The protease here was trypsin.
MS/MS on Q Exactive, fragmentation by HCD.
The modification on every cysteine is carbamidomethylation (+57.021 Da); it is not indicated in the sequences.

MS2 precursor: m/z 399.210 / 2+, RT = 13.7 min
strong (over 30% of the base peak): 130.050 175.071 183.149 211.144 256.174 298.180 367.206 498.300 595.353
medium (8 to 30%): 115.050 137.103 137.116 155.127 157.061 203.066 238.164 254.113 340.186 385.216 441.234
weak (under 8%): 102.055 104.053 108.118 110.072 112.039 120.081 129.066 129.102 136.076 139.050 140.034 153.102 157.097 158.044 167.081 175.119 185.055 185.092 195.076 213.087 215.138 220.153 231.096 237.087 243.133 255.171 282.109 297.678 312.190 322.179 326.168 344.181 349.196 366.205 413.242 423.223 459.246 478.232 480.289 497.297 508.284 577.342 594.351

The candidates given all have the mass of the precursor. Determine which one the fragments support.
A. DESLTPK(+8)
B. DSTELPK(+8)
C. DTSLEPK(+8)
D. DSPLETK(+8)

Answer: D (DSPLETK(+8)). Matched b and y fragment ions: 1 for A, 4 for B, 1 for C and 7 for D.

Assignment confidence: 99%
What each peak is: {"102.055": "Imm-E", "137.116": "y1-H2O", "155.127": "y1", "157.097": "internal SP-CO", "167.081": "internal SP-H2O", "175.071": "a2", "183.149": "internal PL-CO", "185.055": "b2-H2O", "185.092": "internal SP", "203.066": "b2", "211.144": "internal PL", "213.087": "internal ET-H2O", "215.138": "internal LE-CO", "231.096": "internal ET", "238.164": "y2-H2O", "243.133": "internal LE", "256.174": "y2", "282.109": "b3-H2O", "298.180": "y5 2+", "326.168": "internal LET-H2O", "340.186": "internal PLE", "344.181": "internal LET", "367.206": "y3-H2O", "385.216": "y3", "441.234": "internal PLET", "480.289": "y4-H2O", "498.300": "y4", "577.342": "y5-H2O", "595.353": "y5"}